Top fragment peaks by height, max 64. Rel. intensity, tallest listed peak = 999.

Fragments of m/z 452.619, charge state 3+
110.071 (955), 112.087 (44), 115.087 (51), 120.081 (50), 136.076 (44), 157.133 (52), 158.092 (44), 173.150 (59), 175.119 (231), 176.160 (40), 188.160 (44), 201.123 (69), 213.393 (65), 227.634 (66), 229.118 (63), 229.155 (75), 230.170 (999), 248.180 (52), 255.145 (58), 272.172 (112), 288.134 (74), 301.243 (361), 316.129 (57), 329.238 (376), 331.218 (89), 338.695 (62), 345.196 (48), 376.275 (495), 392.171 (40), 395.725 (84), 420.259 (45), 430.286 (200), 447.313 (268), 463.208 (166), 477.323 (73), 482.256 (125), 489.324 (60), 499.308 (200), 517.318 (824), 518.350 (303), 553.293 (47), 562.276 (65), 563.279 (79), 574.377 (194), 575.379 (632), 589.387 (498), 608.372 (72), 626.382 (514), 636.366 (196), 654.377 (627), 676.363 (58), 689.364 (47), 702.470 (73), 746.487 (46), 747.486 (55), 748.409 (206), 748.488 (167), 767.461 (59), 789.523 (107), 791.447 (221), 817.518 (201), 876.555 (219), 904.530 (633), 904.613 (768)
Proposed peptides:
1. [TMT6plex]-TVSHLAAAK[TMT6plex] | 0.99
Calculated monoisotopic mass: 1354.8338 Da; Intensity explained: 49%; Backbone bonds with an ion: 8 of 8; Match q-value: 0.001; Protein: Msx2-interacting protein (SPEN, Q96T58); Position in protein: 3012-3020; Measured neutral mass: 1354.835 Da
Marked peaks:
* 230.170 = cleaved tag
* 110.071 = imm. H
* 517.318 = b(3)
* 654.377 = b(4)
* 626.382 = a(4)
* 589.387 = y(4)
* 376.275 = y(1)
* 518.350 = y(3)
* 447.313 = y(2)
* 430.286 = b(2)
* 499.308 = b(3)-18
* 636.366 = b(4)-18
* 331.218 = b(1)
* 702.470 = y(5)
* 489.324 = a(3)
* 767.461 = b(5)

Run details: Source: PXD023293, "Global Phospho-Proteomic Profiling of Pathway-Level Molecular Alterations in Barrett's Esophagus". Taxonomy: Homo sapiens. Digestion of the proteins employed trypsin. The spectra were recorded on Q Exactive HF-X. Where isotope peaks gave a fragment's charge, it was converted to its singly charged m/z.